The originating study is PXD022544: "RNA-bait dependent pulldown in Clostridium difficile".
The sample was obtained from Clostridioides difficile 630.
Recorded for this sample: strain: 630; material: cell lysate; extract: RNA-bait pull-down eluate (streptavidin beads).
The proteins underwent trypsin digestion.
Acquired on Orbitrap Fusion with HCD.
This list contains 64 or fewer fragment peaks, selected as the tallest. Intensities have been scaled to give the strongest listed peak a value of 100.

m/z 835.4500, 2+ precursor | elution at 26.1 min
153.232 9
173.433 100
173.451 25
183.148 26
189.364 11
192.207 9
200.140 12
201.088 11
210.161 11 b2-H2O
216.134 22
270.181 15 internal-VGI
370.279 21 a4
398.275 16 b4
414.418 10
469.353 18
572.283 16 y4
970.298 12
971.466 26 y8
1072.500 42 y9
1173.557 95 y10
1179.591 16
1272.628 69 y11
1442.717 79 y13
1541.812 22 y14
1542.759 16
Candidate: KVGIVTTGNEVFYSR
Confidence: 0.99
Modified residues: none | Calculated mass: 1668.8835 Da | Matched intensity: 58% | Bond coverage: 7 of 14 | Taxon: Clostridioides difficile